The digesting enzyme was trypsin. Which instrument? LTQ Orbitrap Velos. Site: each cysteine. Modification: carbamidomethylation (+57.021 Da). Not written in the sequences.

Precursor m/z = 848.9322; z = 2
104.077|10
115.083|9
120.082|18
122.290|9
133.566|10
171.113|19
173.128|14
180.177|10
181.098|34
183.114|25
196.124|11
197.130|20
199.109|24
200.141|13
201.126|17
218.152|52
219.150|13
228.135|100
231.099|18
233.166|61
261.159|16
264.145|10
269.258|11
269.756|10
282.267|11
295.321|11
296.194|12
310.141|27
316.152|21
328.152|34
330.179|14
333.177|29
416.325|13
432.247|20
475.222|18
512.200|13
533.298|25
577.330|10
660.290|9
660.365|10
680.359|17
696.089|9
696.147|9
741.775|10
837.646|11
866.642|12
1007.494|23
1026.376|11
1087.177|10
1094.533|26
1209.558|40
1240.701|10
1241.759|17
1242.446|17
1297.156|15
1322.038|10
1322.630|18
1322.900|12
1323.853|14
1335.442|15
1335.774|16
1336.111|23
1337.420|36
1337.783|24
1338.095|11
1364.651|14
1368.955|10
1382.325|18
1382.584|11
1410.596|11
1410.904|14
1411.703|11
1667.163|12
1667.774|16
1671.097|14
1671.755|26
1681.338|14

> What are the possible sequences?
AGVFLDSPTEFTVDAK
Confidence in the match: very strong

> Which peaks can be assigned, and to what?
- y2, 218.152
- y3, 333.177
- y4, 432.247
- y5, 533.298
- y6, 680.359
- y9, 1007.494
- y10, 1094.533
- y11, 1209.558
- y12, 1322.630
- b3, 228.135
- b13, 1364.651
- y2-NH3, 201.126
- y3-NH3, 316.152
- a3, 200.141
- PTE-H2O internal, 310.141
- PTE internal, 328.152
- immonium F, 120.082

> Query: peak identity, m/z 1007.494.
That peak, m/z 1007.494, is y9: the last 9 residues (PTEFTVDAK), charge 1+.